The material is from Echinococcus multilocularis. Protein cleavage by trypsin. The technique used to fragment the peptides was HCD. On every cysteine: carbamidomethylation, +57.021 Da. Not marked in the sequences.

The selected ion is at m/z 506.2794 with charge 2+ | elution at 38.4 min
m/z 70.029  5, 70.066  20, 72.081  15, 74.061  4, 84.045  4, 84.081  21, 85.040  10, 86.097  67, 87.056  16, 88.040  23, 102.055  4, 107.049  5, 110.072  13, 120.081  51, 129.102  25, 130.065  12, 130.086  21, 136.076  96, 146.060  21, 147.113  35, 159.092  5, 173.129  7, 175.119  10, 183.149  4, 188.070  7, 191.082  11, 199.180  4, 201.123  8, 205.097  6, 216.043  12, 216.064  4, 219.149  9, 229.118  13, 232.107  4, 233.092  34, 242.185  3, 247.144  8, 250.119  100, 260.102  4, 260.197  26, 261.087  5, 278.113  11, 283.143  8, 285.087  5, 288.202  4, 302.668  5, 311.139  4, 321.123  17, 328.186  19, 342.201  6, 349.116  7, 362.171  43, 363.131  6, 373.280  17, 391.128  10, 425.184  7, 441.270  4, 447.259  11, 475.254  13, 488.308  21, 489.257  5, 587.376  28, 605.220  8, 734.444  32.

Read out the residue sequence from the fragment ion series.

The neutral mass calculated from the precursor m/z 506.2794 and charge 2+ is 1010.544 Da.

y series read C-terminus first; origin at water plus a proton (19.018):
y1 147.113: +128.095 = K
y2 260.197: +113.084 = L/I
y3 373.280: +113.083 = L/I
y4 488.308: +115.028 = D
y5 587.376: +99.068 = V
y6 734.444: +147.068 = F
From the last y ion up to MH+: 277.11 = possibly N + Y (order not shown)

b fragments, read from the N-terminus, starting with one proton (1.007):
b2 278.113: +277.106 = possibly N + Y (order not shown)
b3 425.184: +147.071 = F

Result: <gap 277.106>FVDLLK, incomplete where a mass is shown. I and L are not distinguished.

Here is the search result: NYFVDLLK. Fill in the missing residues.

The gap of 277.106 is NY, calculated 277.106.
Peptide mass: 1010.544 Da (calculated).

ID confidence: 99%
Explained peaks:
147.113  y1
260.197  y2
373.280  y3
488.308  y4
587.376  y5
734.444  y6
278.113  b2
425.184  b3
129.102  y1-H2O
130.086  y1-NH3
242.185  y2-H2O
260.102  b2-H2O
261.087  b2-NH3
87.056  a1
250.119  a2
201.123  int. DL-CO
219.149  int. FV-CO
229.118  int. DL
247.144  int. FV
283.143  int. YF-CO
311.139  int. YF
328.186  int. VDL
342.201  int. DLL
362.171  int. FVD
441.270  int. VDLL
475.254  int. FVDL
72.081  Imm-V
84.081  Imm-K-NH3
86.097  Imm-L/I
88.040  Imm-D
120.081  Imm-F
136.076  Imm-Y